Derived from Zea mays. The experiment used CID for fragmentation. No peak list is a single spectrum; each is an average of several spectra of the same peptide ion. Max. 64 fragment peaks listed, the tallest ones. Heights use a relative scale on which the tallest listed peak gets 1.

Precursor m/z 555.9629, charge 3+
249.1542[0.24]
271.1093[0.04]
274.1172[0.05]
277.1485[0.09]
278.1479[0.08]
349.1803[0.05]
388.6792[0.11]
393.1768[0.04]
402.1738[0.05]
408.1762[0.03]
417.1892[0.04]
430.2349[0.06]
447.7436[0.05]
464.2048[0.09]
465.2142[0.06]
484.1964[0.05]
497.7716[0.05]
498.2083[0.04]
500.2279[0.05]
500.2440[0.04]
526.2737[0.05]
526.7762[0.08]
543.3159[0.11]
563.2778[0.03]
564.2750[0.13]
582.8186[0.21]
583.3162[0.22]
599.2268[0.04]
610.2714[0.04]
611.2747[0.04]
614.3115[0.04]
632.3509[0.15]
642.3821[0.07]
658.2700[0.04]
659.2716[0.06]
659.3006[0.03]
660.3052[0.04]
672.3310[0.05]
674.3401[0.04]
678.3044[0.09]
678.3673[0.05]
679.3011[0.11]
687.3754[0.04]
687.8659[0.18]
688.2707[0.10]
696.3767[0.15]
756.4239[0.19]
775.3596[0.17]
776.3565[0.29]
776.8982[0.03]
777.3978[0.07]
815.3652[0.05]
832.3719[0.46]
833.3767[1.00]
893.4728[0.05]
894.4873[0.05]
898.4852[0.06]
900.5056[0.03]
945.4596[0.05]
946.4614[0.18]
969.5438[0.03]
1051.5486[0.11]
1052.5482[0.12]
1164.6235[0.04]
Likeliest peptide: LC[Carbamidomethyl]Q[Deamidated]VLGTHNVLASPR
Assignment confidence: 99%
Could also be: n/a
Backbone bonds with an ion: 10 of 14
Peak annotations:
249.1542[0.24] <none>
271.1093[0.04] <none>
274.1172[0.05] <b2>
277.1485[0.09] <none>
278.1479[0.08] <none>
349.1803[0.05] <none>
388.6792[0.11] <none>
393.1768[0.04] <none>
402.1738[0.05] <none>
408.1762[0.03] <none>
417.1892[0.04] <none>
430.2349[0.06] <y4>
447.7436[0.05] <none>
464.2048[0.09] <none>
465.2142[0.06] <none>
484.1964[0.05] <none>
497.7716[0.05] <y9^2+>
498.2083[0.04] <none>
500.2279[0.05] <none>
500.2440[0.04] <none>
526.2737[0.05] <y10^2+>
526.7762[0.08] <none>
543.3159[0.11] <y5>
563.2778[0.03] <none>
564.2750[0.13] <none>
582.8186[0.21] <y11^2+>
583.3162[0.22] <y11^2+ isotope>
599.2268[0.04] <none>
610.2714[0.04] <none>
611.2747[0.04] <none>
614.3115[0.04] <none>
632.3509[0.15] <y12^2+>
642.3821[0.07] <y6>
658.2700[0.04] <none>
659.2716[0.06] <none>
659.3006[0.03] <none>
660.3052[0.04] <none>
672.3310[0.05] <b6>
674.3401[0.04] <none>
678.3044[0.09] <none>
678.3673[0.05] <none>
679.3011[0.11] <none>
687.3754[0.04] <none>
687.8659[0.18] <y13-H2O^2+>
688.2707[0.10] <none>
696.3767[0.15] <none>
756.4239[0.19] <y7>
775.3596[0.17] <none>
776.3565[0.29] <none>
776.8982[0.03] <none>
777.3978[0.07] <none>
815.3652[0.05] <none>
832.3719[0.46] <none>
833.3767[1.00] <none>
893.4728[0.05] <y8>
894.4873[0.05] <y8 isotope>
898.4852[0.06] <none>
900.5056[0.03] <none>
945.4596[0.05] <none>
946.4614[0.18] <none>
969.5438[0.03] <none>
1051.5486[0.11] <y10>
1052.5482[0.12] <y10 isotope>
1164.6235[0.04] <y11>